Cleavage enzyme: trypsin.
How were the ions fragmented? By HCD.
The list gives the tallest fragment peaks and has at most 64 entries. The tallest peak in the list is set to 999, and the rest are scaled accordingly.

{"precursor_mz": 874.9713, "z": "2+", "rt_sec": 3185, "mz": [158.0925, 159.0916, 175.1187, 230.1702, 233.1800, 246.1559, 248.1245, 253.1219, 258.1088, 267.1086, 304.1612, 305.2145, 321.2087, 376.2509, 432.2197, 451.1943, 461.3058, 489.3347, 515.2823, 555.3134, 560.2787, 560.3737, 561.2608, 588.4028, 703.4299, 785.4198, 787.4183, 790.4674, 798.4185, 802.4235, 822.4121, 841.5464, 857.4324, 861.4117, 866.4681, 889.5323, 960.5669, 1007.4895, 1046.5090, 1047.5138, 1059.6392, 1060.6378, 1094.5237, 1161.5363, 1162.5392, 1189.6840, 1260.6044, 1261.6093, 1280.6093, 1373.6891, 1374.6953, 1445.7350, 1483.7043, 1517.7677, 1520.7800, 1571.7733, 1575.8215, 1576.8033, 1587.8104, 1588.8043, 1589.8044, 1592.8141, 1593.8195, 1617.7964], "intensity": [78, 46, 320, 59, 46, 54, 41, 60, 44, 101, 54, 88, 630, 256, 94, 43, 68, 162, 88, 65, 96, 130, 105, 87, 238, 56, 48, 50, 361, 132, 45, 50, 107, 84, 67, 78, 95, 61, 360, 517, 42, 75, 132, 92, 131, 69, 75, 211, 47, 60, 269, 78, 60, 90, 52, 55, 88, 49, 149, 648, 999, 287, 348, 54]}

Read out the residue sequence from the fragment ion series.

Precursor at m/z 874.9713 and 2+, hence neutral mass 1747.928 Da.

y series, C-terminal end first, starting from the mass of water plus a proton (19.018):
y1 175.1187: +156.1009 = R
y2 304.1612: +129.0425 = E
y3 432.2197: +128.0585 = Q
y4 561.2608: +129.0411 = E
y? 1046.5090: +485.2482 = an unassigned stretch
y? 1161.5363: +115.0273 = D
y? 1260.6044: +99.0681 = V
y? 1373.6891: +113.0847 = L/I
From the final y ion to the whole peptide (MH+): 375.25 = A with the terminal +304.21

From a start of one proton (1.007), the b ions read from the N-terminal end:
b1 376.2509: +375.2436 = A with the terminal +304.21
b2 489.3347: +113.0838 = L/I
b3 588.4028: +99.0681 = V
b4 703.4299: +115.0271 = D
b5 790.4674: +87.0375 = S
b6 889.5323: +99.0649 = V
b7 960.5669: +71.0346 = A
b8 1059.6392: +99.0723 = V

The complement of y 561.2608 lies 129.04 from b 1059.6392: E

The match is (tmtpro)-AIVDSVAVEEQER (calculated mass 1747.928 Da). The mass differences alone cannot distinguish L from I.

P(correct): 0.99
Interpreted peaks:
mz,ion
158.0925,y1-NH3+
175.1187,y1+
304.1612,y2+
305.2145,cleaved tag
376.2509,b1+
432.2197,y3+
489.3347,b2+
561.2608,y4+
588.4028,b3+
703.4299,b4+
790.4674,b5+
889.5323,b6+
960.5669,b7+
1046.5090,y9+
1059.6392,b8+
1161.5363,y10+
1162.5392,y10+ isotope
1260.6044,y11+
1373.6891,y12+